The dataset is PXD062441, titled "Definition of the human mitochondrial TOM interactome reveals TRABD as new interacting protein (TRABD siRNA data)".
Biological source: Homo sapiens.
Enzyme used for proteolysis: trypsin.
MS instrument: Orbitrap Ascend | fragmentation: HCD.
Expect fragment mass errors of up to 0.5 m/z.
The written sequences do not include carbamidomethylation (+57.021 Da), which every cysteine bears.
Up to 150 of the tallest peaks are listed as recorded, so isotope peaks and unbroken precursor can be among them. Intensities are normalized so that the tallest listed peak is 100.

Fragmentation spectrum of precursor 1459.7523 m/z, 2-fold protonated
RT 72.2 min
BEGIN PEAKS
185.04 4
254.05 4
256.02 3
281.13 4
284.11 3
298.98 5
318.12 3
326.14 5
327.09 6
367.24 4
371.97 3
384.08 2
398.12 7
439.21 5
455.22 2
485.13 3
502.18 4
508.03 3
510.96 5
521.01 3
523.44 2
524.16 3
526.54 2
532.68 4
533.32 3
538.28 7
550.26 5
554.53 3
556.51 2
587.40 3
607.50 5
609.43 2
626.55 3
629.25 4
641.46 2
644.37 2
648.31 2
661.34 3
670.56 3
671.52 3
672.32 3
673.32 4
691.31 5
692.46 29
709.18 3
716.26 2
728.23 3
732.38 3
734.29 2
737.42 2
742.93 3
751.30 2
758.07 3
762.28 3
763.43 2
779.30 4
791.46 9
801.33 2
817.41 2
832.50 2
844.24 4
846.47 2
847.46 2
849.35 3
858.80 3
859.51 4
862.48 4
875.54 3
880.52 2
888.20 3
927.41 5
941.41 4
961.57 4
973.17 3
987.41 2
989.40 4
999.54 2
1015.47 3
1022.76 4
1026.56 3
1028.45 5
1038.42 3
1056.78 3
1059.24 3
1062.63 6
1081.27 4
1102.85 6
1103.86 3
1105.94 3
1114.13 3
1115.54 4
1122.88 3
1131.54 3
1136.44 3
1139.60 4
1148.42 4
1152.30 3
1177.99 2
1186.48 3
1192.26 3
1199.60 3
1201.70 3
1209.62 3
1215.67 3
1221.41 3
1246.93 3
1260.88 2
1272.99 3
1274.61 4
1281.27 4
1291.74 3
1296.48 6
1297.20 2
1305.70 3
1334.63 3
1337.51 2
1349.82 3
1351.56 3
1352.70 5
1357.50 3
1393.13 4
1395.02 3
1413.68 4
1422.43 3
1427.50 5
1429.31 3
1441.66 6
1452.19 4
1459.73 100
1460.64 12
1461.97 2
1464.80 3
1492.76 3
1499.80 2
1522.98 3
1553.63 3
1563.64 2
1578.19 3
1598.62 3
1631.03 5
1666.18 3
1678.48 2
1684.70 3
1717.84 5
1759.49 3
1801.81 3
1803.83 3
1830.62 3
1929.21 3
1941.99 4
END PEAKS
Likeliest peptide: YYALCGFGGVLSCGLTHTAVVPLDLVK[+8.0142]
Confidence: 0.99
PTMs: a heavy SILAC label on K27
Molecular formula: C127[13C]6H208N30[15N]2O37S2
Theoretical neutral mass: 2917.4962 Da
Error: -2.1 ppm
Explained intensity: 15%
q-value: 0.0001
Residues whose order the peaks leave open: L4-G6, V10-L11, S12-G14, L15-T16, A19-V20, P22-D24, V26-K27
Annotated peaks:
y2: 254.05
b2: 327.09
y3: 367.24
b3: 398.12
y6: 692.46
b6: 728.23
y7: 791.46
y16²⁺: 859.51
y9: 961.57
b9: 989.40
y20²⁺: 1022.76
y10: 1062.63
y11: 1199.60
y13: 1413.68
y16: 1717.84